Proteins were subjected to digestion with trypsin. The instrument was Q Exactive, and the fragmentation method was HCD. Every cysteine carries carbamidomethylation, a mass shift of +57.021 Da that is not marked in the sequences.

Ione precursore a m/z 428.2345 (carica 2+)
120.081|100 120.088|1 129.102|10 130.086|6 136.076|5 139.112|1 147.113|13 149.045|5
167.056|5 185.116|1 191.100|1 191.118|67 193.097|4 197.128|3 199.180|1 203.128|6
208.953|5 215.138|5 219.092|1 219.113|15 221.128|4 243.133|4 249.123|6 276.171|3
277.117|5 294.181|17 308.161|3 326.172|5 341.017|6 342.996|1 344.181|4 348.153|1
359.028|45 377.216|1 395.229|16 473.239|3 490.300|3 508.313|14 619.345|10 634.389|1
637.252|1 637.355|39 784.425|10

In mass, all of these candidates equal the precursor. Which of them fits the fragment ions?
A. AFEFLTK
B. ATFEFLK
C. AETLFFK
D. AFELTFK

Pick D, AFELTFK. How many b and y ions does each candidate match? 6 for A, 2 for B, 3 for C and 8 for D.

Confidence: 0.99
Annotated peaks: immonium F (120.08), y1-H2O (129.10), y1-NH3 (130.09), y1 (147.11), a2 (191.12), internal LT-H2O (197.13), internal LT (215.14), b2 (219.11), internal TF-CO (221.13), internal EL (243.13), internal TF (249.12), y2-H2O (276.17), internal FE (277.12), y2 (294.18), internal ELT-H2O (326.17), internal ELT (344.18), b3 (348.15), y3-H2O (377.22), y3 (395.23), y4-H2O (490.30), y4 (508.31), y5-H2O (619.35), y5 (637.36), y6 (784.43)